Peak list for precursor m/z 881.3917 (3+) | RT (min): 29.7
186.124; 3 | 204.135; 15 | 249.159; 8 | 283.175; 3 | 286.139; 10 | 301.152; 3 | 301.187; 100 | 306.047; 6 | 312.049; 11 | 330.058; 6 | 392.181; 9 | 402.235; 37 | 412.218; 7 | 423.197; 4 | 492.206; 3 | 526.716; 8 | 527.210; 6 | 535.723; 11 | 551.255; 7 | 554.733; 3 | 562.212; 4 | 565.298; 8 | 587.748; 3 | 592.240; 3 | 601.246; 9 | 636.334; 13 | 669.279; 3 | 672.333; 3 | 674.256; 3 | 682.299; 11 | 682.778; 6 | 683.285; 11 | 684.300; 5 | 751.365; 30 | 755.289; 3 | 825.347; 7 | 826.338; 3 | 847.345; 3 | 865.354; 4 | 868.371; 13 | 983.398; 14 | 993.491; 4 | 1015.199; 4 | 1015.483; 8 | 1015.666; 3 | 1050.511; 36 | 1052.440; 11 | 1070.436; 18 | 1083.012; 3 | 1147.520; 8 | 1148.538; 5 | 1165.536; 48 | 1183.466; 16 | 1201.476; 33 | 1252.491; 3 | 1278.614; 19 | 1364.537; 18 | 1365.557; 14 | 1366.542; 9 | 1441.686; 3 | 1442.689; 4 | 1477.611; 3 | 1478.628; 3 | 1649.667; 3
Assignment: IGHDQMWDSMYLDGLEDAYTPGK [firm]
Modified residues: none; Monoisotopic mass: 2641.1465 Da; Share of listed intensity explained: 80%; Species: Caulobacter vibrioides; Order not fixed by the main ion series: I1-D4, L15-E16, G22-K23
Peak annotations: [(186.124, "y2-H2O"), (204.135, "y2"), (283.175, "y3-H2O"), (286.139, "internal LDG"), (301.187, "y3"), (392.181, "internal YLD"), (402.235, "y4"), (423.197, "b4"), (492.206, "b8++"), (526.716, "b9-H2O++"), (527.210, "b9-NH3++"), (535.723, "b9++"), (551.255, "b5"), (565.298, "y5"), (592.240, "b10-H2O++"), (601.246, "b10++"), (636.334, "y6"), (674.256, "b11-NH3++"), (682.299, "b6"), (682.778, "b11++"), (751.365, "y7"), (825.347, "b14++"), (868.371, "b7"), (983.398, "b8"), (993.491, "y9"), (1050.511, "y10"), (1052.440, "b9-H2O"), (1070.436, "b9"), (1147.520, "y11-H2O"), (1165.536, "y11"), (1183.466, "b10-H2O"), (1201.476, "b10"), (1278.614, "y12"), (1364.537, "b11"), (1441.686, "y13"), (1442.689, "y13 iso1"), (1477.611, "b12"), (1649.667, "b14")]

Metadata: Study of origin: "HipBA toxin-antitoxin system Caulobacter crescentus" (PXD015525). The sample analysed here came from Caulobacter vibrioides NA1000. The sample: strain: NA1000; material: cells; genotype: wild type; time: exponential phase; medium: PYE; extract: SCX fraction, IMAC phosphopeptide enrichment. Proteolysis was carried out with trypsin. Note that the data were acquired on Q Exactive with HCD fragmentation.